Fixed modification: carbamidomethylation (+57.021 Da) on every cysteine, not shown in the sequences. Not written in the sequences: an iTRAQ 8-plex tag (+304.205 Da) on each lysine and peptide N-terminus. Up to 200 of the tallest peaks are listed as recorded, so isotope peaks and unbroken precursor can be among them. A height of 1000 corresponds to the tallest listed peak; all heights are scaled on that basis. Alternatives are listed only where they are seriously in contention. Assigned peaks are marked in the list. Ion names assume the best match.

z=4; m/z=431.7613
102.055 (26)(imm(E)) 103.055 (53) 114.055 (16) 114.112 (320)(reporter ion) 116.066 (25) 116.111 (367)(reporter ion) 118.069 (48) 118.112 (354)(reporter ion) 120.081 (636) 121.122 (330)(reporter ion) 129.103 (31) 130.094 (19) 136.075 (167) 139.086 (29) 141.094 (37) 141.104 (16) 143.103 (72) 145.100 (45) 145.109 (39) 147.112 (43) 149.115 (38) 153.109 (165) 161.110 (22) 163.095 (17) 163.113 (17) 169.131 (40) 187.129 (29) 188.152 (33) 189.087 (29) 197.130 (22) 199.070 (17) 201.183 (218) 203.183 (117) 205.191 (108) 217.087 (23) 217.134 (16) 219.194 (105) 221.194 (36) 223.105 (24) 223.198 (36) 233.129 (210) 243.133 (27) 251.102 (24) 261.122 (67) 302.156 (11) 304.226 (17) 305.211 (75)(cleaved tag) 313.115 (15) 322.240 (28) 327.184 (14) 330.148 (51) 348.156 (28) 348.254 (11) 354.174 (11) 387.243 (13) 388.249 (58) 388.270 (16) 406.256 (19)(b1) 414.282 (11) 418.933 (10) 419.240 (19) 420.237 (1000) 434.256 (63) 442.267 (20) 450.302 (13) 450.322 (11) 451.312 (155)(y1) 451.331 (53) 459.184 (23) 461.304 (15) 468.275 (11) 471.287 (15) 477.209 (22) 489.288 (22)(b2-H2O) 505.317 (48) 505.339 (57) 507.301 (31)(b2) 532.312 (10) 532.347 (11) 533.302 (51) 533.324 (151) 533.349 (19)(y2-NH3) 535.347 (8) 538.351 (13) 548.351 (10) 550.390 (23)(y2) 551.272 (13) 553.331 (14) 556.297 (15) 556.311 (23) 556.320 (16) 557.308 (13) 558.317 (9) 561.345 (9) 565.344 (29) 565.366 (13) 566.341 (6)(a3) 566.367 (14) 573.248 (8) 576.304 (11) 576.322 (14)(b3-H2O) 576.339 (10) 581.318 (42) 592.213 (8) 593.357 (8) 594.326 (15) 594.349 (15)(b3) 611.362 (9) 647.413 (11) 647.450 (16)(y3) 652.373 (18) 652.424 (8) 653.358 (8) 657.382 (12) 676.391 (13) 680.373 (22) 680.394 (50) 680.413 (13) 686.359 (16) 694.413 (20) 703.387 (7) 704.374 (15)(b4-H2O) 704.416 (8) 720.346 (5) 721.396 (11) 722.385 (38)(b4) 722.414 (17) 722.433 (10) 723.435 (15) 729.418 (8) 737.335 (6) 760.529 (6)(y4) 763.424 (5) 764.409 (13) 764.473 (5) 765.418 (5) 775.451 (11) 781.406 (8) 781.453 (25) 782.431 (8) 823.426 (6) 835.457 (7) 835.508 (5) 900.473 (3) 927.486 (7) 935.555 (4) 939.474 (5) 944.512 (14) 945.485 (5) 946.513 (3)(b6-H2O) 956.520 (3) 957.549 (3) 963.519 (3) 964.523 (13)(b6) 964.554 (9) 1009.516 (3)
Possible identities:
1. TTSQLELPVK | 0.90
Molecular formula: C63[13C]14H134N18[15N]2O23
Calculated mass: 1723.0341 Da
Mass error: -10.4 ppm
Neutral mass: 1723.016 Da
Stretches of unproven order: L5-E6

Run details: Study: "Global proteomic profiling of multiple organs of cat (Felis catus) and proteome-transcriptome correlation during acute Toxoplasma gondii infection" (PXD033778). The analysed material came from Felis catus. Sample conditions: time: 7 days post-infection. Digestion protease: trypsin. The instrument used was TripleTOF 5600.